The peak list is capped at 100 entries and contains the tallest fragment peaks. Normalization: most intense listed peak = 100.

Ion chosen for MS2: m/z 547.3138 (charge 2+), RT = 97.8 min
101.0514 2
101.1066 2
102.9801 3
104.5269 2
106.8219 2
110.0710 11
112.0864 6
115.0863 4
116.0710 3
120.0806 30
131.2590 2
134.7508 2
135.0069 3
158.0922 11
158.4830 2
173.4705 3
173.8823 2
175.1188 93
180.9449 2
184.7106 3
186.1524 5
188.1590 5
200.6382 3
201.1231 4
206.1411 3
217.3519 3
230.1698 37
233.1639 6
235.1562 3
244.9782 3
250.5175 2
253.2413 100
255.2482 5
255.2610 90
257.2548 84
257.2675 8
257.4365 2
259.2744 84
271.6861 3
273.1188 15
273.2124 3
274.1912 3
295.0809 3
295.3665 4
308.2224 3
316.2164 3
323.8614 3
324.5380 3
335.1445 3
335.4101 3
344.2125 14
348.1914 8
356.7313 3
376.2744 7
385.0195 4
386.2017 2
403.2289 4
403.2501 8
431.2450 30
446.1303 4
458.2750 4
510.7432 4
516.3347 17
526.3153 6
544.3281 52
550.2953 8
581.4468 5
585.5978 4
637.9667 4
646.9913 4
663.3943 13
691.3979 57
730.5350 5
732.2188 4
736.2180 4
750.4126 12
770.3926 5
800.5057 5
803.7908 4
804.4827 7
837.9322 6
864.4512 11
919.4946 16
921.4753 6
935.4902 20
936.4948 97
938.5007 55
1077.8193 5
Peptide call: [TMT6plex]-NSLFIDR (0.50) / [TMT6plex]-NSIFIDR (0.50)
The sequence fits with Ile and with Leu.
Ion assignments for the leading candidate: 112.0864 immonium R-NH3, 120.0806 immonium F, 158.0922 y1-NH3, 175.1188 y1, 230.1698 whole tag, 273.1188 y2-NH3, 316.2164 a1, 344.2125 b1, 348.1914 internal SLF, 386.2017 y3-NH3, 403.2289 y3, 403.2501 a2, 431.2450 b2, 516.3347 a3, 526.3153 b3-H2O, 544.3281 b3, 550.2953 y4, 691.3979 b4, 750.4126 y6, 804.4827 b5

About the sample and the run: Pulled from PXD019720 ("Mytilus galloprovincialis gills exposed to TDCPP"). The biological source of the sample is Mytilus galloprovincialis. The sample: run type: fraction series; material: gills; mixed conditions: control, solvent control (acetone) and TDCPP 10 µg/L at 7 and 28 days; extract: high pH reversed-phase peptide fraction; fraction: fraction 5. Protein cleavage by trypsin. The mass spectrometer was LTQ Orbitrap Elite.